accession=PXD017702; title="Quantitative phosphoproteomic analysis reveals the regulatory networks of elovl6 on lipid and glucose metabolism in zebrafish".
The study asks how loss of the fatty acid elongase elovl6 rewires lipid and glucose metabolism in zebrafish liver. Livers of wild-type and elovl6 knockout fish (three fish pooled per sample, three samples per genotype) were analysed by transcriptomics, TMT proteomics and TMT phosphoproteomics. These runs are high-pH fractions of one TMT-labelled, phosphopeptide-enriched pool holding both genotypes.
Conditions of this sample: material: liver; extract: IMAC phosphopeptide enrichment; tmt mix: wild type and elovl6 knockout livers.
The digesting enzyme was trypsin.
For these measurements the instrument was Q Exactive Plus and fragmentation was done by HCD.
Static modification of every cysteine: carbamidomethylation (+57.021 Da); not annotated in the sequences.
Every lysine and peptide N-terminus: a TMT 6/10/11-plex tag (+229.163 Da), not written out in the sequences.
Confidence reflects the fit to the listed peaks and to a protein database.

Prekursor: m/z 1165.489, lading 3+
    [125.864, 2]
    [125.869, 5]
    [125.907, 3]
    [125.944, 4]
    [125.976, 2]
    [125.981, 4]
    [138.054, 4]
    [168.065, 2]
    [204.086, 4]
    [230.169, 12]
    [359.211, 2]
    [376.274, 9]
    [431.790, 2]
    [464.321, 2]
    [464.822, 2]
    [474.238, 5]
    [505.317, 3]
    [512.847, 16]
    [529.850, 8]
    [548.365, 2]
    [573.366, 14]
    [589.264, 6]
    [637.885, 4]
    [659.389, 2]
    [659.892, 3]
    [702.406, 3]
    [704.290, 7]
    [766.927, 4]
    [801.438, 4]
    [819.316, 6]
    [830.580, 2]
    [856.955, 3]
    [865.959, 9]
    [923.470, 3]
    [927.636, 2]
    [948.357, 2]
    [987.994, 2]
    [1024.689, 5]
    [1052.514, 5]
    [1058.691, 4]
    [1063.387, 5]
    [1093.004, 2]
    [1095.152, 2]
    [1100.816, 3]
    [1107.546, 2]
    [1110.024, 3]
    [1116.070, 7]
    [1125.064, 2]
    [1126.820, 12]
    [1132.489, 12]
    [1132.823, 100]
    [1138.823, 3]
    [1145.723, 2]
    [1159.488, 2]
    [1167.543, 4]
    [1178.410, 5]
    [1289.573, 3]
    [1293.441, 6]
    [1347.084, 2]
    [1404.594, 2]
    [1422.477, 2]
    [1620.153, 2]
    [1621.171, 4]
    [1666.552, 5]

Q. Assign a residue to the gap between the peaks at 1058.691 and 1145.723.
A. A gap of 87.032 fits serine (S), residue mass 87.032.

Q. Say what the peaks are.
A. 376.274 y1 +K | 505.317 y2 +E | 431.790 y3^2 +K | 1058.691 y5 +PV | 529.850 y5^2 | 1145.723 y6 +S | 573.366 y6^2 | 637.885 y7^2 +E | 702.406 y8^2 +E | 766.927 y9^2 +E | 359.211 b1 +E | 474.238 b2 +D | 589.264 b3 +D | 704.290 b4 +D | 819.316 b5 +D | 948.357 b6 +E | 1063.387 b7 +D | 1178.410 b8 +D | 1293.441 b9 +D | 1422.477 b10 +E | 1666.552 b12 +ED | 801.438 y10-98^2 | 865.959 y11-98^2 | 923.470 y12-98^2 | 987.994 y13-98^2 | 1052.514 y14-98^2 | 1110.024 y15-98^2 | 1167.543 y16-98^2 | 1289.573 y18-98^2 | 1347.084 y19-98^2 | 1404.594 y20-98^2 | 1132.823 prec-98^3 | 1159.488 prec-18^3 | 230.169 whole tag

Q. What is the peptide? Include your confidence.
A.
  EDDDDEDDDEEDES(ph)EEESPVKEK: 99%

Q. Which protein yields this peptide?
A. Nucleophosmin (npm1a, E7FCU0), residues 162 to 184.

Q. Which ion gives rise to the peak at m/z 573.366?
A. What appears at m/z 573.366 is y6^2, namely the last 6 residues (SPVKEK), charge 2+.

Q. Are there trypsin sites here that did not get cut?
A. Missed sites: 1, after K21.

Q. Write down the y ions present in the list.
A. y1, y2, y3, y5, y6, y7, y8 and y9.